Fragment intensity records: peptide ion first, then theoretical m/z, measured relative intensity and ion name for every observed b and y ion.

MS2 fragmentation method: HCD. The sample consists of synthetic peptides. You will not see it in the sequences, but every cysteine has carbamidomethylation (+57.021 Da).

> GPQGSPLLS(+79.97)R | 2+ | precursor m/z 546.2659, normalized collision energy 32
155.081 : 100 (b2)
175.119 : 40 (y1)
283.140 : 39 (b3)
340.162 : 20 (b4)
342.117 : 14 (y2)
427.194 : 21 (b5)
665.338 : 47 (y5)
752.370 : 12 (y6)
809.392 : 43 (y7)

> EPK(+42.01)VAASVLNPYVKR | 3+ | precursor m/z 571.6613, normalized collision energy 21
331.703 : 4 (y5^2)
388.724 : 4 (y6^2)
445.266 : 4 (y7^2)
494.801 : 3 (y8^2)
538.317 : 12 (y9^2)
573.835 : 30 (y10^2)
609.354 : 100 (y11^2)
658.888 : 51 (y12^2)
662.398 : 10 (y5)
743.941 : 14 (y13^2)
776.441 : 6 (y6)
824.451 : 1 (b8)
889.525 : 2 (y7)

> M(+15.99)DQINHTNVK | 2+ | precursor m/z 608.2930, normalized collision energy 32
147.113 : 64 (y1)
246.181 : 24 (y2)
263.070 : 50 (b2)
356.690 : 6 (y6^2)
360.224 : 28 (y3)
391.128 : 88 (b3)
413.233 : 4 (y7^2)
461.272 : 54 (y4)
477.262 : 24 (y8^2)
485.706 : 18 (b8^2)
504.212 : 14 (b4)
534.775 : 18 (y9^2)
535.240 : 4 (b9^2)
598.331 : 46 (y5)
618.255 : 6 (b5)
712.374 : 100 (y6)
755.314 : 14 (b6)
825.458 : 72 (y7)
856.362 : 8 (b7)
953.516 : 24 (y8)
970.405 : 28 (b8)
1068.543 : 20 (y9)
1069.473 : 22 (b9)

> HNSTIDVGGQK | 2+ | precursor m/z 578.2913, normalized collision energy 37
147.113 : 28 (y1)
252.109 : 100 (b2)
275.171 : 10 (y2)
332.193 : 27 (y3)
334.654 : 4 (b6^2)
339.141 : 10 (b3)
384.188 : 2 (b7^2)
389.214 : 75 (y4)
412.698 : 3 (b8^2)
440.189 : 10 (b4)
441.209 : 2 (b9^2)
488.283 : 68 (y5)
553.273 : 8 (b5)
603.310 : 33 (y6)
668.300 : 46 (b6)
716.394 : 12 (y7)
767.368 : 7 (b7)
817.441 : 13 (y8)
824.390 : 4 (b8)
881.411 : 7 (b9)
904.473 : 35 (y9)
1009.470 : 2 (b10)
1018.516 : 33 (y10)

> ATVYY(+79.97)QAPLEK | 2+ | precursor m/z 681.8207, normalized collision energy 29
147.113 : 12 (y1)
173.092 : 17 (b2)
272.160 : 9 (b3)
276.155 : 9 (y2)
389.239 : 4 (y3)
435.224 : 3 (b4)
486.292 : 72 (y4)
546.244 : 81 (y8^2)
557.329 : 30 (y5)
595.778 : 45 (y9^2)
646.302 : 4 (y10^2)
678.253 : 2 (b5)
685.388 : 22 (y6)
806.312 : 2 (b6)
877.349 : 4 (b7)
928.418 : 70 (y7)
1091.481 : 100 (y8)
1190.549 : 21 (y9)
1216.529 : 2 (b10)

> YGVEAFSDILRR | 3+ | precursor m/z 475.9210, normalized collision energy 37
175.119 : 65 (y1)
221.092 : 48 (b2)
222.656 : 1 (y3^2)
279.198 : 69 (y4^2)
320.160 : 4 (b3)
331.220 : 4 (y2)
336.711 : 6 (y5^2)
380.227 : 12 (y6^2)
444.304 : 5 (y3)
453.761 : 27 (y7^2)
489.280 : 79 (y8^2)
553.801 : 78 (y9^2)
557.388 : 20 (y4)
603.336 : 37 (y10^2)
631.846 : 100 (y11^2)
672.415 : 5 (y5)
759.447 : 12 (y6)
906.516 : 7 (y7)
977.553 : 4 (y8)
1106.595 : 7 (y9)

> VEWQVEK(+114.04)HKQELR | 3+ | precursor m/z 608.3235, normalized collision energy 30
175.119 : 5 (y1)
229.118 : 32 (b2)
288.203 : 14 (y2)
405.733 : 4 (y6^2)
415.198 : 2 (b3)
417.246 : 2 (y3)
526.802 : 10 (y7^2)
543.256 : 3 (b4)
545.304 : 11 (y4)
591.323 : 24 (y8^2)
640.857 : 54 (y9^2)
673.399 : 9 (y5)
704.886 : 35 (y10^2)
797.926 : 100 (y11^2)
810.458 : 10 (y6)
862.447 : 32 (y12^2)
1052.596 : 4 (y7)
1181.639 : 6 (y8)

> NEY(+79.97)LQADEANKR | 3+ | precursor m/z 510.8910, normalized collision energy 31
175.119 : 26 (y1)
209.132 : 2 (y3^2)
244.093 : 26 (b2)
244.651 : 11 (y4^2)
303.214 : 8 (y2)
309.172 : 29 (y5^2)
366.685 : 32 (y6^2)
402.204 : 100 (y7^2)
417.257 : 28 (y3)
466.233 : 59 (y8^2)
487.122 : 30 (b3)
488.294 : 50 (y4)
522.775 : 80 (y9^2)
600.207 : 20 (b4)
617.337 : 57 (y5)
644.290 : 61 (y10^2)
708.811 : 11 (y11^2)
728.265 : 9 (b5)
732.363 : 64 (y6)
799.302 : 2 (b6)
803.401 : 94 (y7)
931.459 : 25 (y8)
1044.543 : 2 (y9)

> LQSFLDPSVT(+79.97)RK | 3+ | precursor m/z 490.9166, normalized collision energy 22
147.113 : 3 (y1)
242.150 : 48 (b2)
303.214 : 2 (y2)
329.182 : 6 (b3)
384.194 : 36 (y6^2)
441.708 : 2 (y7^2)
476.250 : 2 (b4)
498.250 : 7 (y8^2)
571.784 : 7 (y9^2)
615.300 : 100 (y10^2)
670.328 : 5 (y5)
679.329 : 9 (y11^2)
704.361 : 11 (b6)
767.381 : 19 (y6)
882.408 : 3 (y7)
995.492 : 2 (y8)

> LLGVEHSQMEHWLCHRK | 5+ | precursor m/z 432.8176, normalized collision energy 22
227.175 : 23 (b2)
432.732 : 40 (b8^2)
450.237 : 13 (y6^2)
504.571 : 10 (y11^3)
518.767 : 10 (y7^2)
550.258 : 23 (y12^3)
583.288 : 3 (y8^2)
593.272 : 50 (y13^3)
626.295 : 23 (y14^3)
645.302 : 100 (y15^3)
648.808 : 7 (y9^2)
756.353 : 10 (y11^2)

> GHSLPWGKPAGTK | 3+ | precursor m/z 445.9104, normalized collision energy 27
147.113 : 17 (y1)
195.088 : 53 (b2)
237.140 : 13 (y5^2)
248.160 : 3 (y2)
282.120 : 11 (b3)
301.187 : 4 (y6^2)
305.182 : 6 (y3)
329.698 : 4 (y7^2)
376.219 : 6 (y4)
395.204 : 18 (b4)
422.737 : 3 (y8^2)
471.264 : 100 (y9^2)
473.272 : 86 (y5)
492.257 : 11 (b5)
527.806 : 12 (y10^2)
544.785 : 3 (b11^2)
571.322 : 30 (y11^2)
595.309 : 4 (b12^2)
601.367 : 4 (y6)
658.388 : 34 (y7)
678.336 : 9 (b6)
735.357 : 11 (b7)
844.468 : 11 (y8)
863.452 : 2 (b8)
941.520 : 15 (y9)

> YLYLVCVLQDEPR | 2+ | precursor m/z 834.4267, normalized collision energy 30
175.119 : 2 (y1)
272.172 : 25 (y2)
277.155 : 63 (b2)
401.214 : 11 (y3)
440.218 : 46 (b3)
508.745 : 2 (y8^2)
516.241 : 8 (y4)
553.302 : 13 (b4)
558.279 : 2 (y9^2)
644.300 : 20 (y5)
652.370 : 5 (b5)
696.353 : 3 (y11^2)
757.384 : 30 (y6)
812.401 : 4 (b6)
856.452 : 21 (y7)
911.470 : 2 (b7)
1016.483 : 100 (y8)
1024.554 : 1 (b8)
1115.551 : 64 (y9)
1228.635 : 31 (y10)
1391.699 : 21 (y11)